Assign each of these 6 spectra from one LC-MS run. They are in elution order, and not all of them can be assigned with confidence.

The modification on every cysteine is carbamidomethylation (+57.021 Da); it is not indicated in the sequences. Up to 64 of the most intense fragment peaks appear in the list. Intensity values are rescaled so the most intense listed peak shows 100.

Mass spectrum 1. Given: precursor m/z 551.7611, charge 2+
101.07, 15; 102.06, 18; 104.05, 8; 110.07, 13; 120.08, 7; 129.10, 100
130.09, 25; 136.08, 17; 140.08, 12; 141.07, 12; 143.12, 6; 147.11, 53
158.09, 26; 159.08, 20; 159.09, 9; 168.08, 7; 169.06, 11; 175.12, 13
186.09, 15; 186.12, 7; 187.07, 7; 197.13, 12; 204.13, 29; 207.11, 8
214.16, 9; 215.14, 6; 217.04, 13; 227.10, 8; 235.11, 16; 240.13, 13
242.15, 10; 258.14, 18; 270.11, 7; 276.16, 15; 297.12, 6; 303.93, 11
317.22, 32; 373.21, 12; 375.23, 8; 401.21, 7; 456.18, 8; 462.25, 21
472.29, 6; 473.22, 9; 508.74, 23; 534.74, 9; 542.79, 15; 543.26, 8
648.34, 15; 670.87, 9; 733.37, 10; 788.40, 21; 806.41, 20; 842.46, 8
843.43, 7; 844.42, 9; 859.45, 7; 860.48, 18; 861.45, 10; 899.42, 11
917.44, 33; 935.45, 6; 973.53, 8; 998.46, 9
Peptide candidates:
1) NAE[Dehydrated]GTWSVEK (confidence 0.80)
2) NAEGT[Dehydrated]WSVEK (confidence 0.10)
The fragments leave the site open.
Marked peaks, assuming the first: E immonium = 102.06, y(1)-H2O = 129.10, y(1)-NH3 = 130.09, y(1) = 147.11, a(2) = 158.09, W immonium = 159.09, b(2)-H2O = 168.08, b(2)-NH3 = 169.06, b(2) = 186.09, y(2)-H2O = 258.14, internal E[Dehydrated]GT = 270.11, y(2) = 276.16, b(3) = 297.12, y(3) = 375.23, y(4) = 462.25, precursor-NH3^2 = 543.26, y(5) = 648.34, y(7)-H2O = 788.40, y(7) = 806.41, y(8)-H2O = 899.42, y(8) = 917.44

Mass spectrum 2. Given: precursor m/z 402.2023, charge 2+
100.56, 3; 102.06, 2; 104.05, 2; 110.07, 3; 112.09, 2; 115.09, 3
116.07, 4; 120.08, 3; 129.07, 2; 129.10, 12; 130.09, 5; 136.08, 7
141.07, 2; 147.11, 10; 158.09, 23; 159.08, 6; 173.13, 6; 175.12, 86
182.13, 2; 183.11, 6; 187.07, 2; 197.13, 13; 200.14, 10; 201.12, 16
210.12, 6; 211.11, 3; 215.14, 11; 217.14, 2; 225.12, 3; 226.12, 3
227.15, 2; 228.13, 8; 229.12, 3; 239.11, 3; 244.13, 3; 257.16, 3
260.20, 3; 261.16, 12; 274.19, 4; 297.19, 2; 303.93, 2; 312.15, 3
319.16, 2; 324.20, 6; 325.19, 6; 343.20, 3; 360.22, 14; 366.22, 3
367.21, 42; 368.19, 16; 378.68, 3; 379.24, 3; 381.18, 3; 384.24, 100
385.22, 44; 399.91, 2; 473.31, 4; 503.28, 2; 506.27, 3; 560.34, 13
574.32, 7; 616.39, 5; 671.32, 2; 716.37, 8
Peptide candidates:
1) SE[Dehydrated]VDMLK (confidence 0.20)
2) S[Dehydrated]EVDMLK (confidence 0.15)
The fragments leave the site open.
Marked peaks, assuming the first: M immonium = 104.05, y(1)-H2O = 129.10, y(1)-NH3 = 130.09, y(1) = 147.11, y(2) = 260.20, y(4) = 506.27, y(6) = 716.37

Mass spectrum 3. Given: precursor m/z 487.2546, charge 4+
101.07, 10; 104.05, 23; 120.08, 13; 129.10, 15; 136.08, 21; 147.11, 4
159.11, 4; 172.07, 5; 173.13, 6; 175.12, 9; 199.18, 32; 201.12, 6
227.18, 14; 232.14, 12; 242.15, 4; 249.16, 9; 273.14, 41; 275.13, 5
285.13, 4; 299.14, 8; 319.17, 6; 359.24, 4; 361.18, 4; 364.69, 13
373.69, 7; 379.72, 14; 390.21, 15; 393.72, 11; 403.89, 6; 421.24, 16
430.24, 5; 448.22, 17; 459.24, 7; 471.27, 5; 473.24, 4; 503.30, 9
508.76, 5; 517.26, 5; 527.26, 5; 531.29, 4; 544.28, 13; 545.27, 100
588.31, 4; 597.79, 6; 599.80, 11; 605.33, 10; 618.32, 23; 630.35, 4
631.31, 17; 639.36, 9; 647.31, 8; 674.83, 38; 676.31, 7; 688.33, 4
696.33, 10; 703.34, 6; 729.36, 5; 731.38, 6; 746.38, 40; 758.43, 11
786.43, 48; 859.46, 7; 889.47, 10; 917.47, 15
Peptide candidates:
1) SKVSDLTQAANKN[Deamidated]NDALR (confidence 0.80)
Marked peaks: Q immonium = 101.07, y(1) = 175.12, y(3) = 359.24, y(8)^2 = 473.24, y(9)^2 = 508.76, b(5) = 517.26, y(10)^2 = 544.28, y(5) = 588.31, y(11)-NH3^2 = 599.80, b(6) = 630.35, y(6) = 703.34, b(8) = 859.46

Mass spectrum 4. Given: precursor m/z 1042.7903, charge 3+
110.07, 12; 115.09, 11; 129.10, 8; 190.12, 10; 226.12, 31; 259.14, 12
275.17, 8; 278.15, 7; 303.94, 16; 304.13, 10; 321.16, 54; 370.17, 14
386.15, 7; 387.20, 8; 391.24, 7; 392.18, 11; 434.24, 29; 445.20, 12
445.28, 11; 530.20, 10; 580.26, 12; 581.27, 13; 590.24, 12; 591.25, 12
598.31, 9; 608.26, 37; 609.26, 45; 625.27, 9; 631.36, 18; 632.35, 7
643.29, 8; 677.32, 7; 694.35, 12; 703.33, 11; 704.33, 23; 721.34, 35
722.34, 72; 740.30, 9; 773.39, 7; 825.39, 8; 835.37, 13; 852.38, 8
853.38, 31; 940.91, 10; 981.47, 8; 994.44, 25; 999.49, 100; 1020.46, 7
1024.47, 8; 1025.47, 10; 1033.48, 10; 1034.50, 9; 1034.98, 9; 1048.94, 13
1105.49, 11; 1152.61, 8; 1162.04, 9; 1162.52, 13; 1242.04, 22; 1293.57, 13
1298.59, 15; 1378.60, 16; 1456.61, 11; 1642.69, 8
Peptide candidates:
1) SGPQCLCLITDTHWYSGENCDWGIQK isolated at M+1 (confidence 0.99)
Modified residues: only the fixed ones; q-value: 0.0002; Stretches of unproven order: S1-G2, P3-Q4, C7-L8, T10-D11, T12-H13, S16-E18, N19-D21, G23-I24, Q25-K26
Marked peaks: H immonium = 110.07, y(1)-H2O = 129.10, y(2) = 275.17, b(4) = 370.17, internal PQC = 386.15, y(7)-NH3^2 = 445.20, y(4) = 445.28, b(5) = 530.20, b(6)-H2O = 625.27, y(5) = 631.36, b(6) = 643.29, b(14)^2 = 835.37, y(15)^2 = 940.91, y(24)^3 = 994.44, y(8) = 1020.46, y(17)^2 = 1048.94, y(18)^2 = 1105.49, y(20)^2 = 1242.04, y(11) = 1293.57, y(21)^2 = 1298.59, y(22)^2 = 1378.60, y(12) = 1456.61, y(13) = 1642.69

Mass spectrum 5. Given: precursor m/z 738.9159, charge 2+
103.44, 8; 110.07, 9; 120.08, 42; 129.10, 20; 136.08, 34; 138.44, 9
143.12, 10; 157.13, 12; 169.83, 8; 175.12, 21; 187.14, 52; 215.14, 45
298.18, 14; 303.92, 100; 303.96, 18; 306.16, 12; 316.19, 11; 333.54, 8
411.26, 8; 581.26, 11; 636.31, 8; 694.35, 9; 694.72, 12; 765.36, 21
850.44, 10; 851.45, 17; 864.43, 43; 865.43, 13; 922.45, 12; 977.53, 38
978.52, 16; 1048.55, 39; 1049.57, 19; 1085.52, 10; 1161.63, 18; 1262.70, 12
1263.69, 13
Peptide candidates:
1) TLTLALVW[Dioxidation]QLMR (confidence 0.85)
Modified residues: dioxidation on W8; Precursor mass error: +0.2 ppm; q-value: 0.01; Stretches of unproven order: T1-L2, W8-L10
Marked peaks: y(1) = 175.12, a(2) = 187.14, b(2) = 215.14, b(3)-H2O = 298.18, y(2) = 306.16, b(3) = 316.19, b(4)-H2O = 411.26, y(5) = 765.36, y(6) = 864.43, y(7) = 977.53, y(8) = 1048.55, y(9) = 1161.63, y(10) = 1262.70

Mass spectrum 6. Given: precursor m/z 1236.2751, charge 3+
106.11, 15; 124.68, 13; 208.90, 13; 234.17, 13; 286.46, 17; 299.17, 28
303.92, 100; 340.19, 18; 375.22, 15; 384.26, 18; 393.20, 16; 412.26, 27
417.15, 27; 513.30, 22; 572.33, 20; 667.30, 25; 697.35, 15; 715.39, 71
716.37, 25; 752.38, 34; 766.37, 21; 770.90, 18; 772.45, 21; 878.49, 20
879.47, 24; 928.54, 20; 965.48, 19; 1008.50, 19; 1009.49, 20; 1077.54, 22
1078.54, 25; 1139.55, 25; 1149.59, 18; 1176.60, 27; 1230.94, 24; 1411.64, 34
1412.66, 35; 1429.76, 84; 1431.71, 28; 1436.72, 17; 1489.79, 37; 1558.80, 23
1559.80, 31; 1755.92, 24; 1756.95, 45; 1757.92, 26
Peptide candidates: unidentified

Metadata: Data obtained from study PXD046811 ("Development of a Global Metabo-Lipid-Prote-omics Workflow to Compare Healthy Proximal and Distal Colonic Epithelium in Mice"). In terms of species, the sample is from Mus musculus. Sample details: genotype: wild type; health: healthy. Cleaved with trypsin. The spectra come from Q Exactive HF-X, and fragmentation was by HCD.